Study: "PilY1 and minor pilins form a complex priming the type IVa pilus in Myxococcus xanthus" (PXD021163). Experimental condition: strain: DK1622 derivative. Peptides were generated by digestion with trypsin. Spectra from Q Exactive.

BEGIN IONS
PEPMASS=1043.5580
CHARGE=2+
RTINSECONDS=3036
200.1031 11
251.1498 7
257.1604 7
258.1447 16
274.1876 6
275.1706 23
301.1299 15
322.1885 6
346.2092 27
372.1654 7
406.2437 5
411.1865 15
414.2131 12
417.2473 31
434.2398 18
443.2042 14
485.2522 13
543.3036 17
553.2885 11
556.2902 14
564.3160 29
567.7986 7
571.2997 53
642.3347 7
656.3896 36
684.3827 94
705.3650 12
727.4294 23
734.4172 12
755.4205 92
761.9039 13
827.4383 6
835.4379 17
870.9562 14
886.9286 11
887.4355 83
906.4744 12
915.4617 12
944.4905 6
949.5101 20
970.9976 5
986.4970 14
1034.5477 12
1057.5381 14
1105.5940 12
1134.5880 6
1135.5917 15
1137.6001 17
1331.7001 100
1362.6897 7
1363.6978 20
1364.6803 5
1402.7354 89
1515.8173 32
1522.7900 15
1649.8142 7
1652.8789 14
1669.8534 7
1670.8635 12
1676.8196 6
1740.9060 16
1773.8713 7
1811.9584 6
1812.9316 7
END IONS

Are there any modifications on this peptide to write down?
The answer is no.

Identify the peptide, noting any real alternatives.
#1 KAAYHIAPEGVSQGLFAAQK (firm)

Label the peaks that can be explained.
1331.7001 -> y13, 684.3827 -> b6, 755.4205 -> b7, 1402.7354 -> y14, 571.2997 -> b5, 656.3896 -> a6, 1515.8173 -> y15, 417.2473 -> y4, 564.3160 -> y5, 346.2092 -> y3, 275.1706 -> y2, 727.4294 -> a7, 949.5101 -> y9, 434.2398 -> b4, 835.4379 -> b16++, 543.3036 -> a5, 1137.6001 -> b11, 258.1447 -> y2-NH3, 1740.9060 -> b17, 301.1299 -> internal-YH, 1522.7900 -> b15, 443.2042 -> internal-AAYH, 1652.8789 -> y16, 870.9562 -> b17++, 761.9039 -> b15++, 485.2522 -> internal-AYHI, 906.4744 -> b18++, 1670.8635 -> b16 isotope, 414.2131 -> internal-YHI, 1105.5940 -> y11, 1034.5477 -> precursor-H2O++, 734.4172 -> y7, 705.3650 -> b14++, 200.1031 -> internal-AQ, 553.2885 -> b5-H2O, 257.1604 -> y2-H2O, 372.1654 -> internal-AYH, 1669.8534 -> b16, 251.1498 -> internal-HI, 1811.9584 -> b18, 322.1885 -> internal-HIA, 970.9976 -> y19-NH3++, 406.2437 -> a4